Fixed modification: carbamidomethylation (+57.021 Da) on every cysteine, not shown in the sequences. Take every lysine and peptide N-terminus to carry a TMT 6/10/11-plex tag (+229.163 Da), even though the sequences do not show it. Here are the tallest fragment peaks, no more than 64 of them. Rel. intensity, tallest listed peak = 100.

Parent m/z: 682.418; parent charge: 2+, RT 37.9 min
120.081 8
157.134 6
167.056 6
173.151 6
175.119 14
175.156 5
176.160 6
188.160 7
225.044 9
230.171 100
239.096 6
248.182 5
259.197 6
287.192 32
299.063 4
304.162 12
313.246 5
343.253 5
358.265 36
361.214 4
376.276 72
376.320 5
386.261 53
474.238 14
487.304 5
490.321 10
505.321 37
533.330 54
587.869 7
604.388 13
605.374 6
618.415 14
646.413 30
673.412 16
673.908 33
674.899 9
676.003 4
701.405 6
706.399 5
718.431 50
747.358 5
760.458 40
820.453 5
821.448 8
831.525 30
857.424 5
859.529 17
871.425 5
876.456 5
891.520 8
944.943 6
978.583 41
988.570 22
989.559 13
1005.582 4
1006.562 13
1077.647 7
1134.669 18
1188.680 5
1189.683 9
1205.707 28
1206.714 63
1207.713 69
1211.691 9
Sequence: GVFINVEK
Confidence: firm, 99%
Molecular formula: C58[13C]8H108N12[15N]2O16
Bonds covered: 7 of 7
Precursor neutral mass: 1362.821 Da
Order not fixed by the main ion series: none
Annotated peaks:
y1 376.276
y2 505.321
y3 604.388
y4 718.431
y6 978.583
y7 1077.647
b1 287.192
b2 386.261
b3 533.330
b4 646.413
b5 760.458
b6 859.529
b7 988.570
y2-H2O 487.304
y4-NH3 701.405
a1 259.197
a2 358.265
a4 618.415
a6 831.525
precursor-H2O^2+ 673.412
precursor-NH3^2+ 673.908
imm F 120.081
tag ion 230.171

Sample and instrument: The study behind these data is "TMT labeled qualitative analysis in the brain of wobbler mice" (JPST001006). Taxonomy: Mus musculus. Sample conditions: material: brain; tmt mix: wobbler and wild type; fraction: 5. Digestion enzyme: trypsin. Tandem mass spectra were obtained on Q Exactive.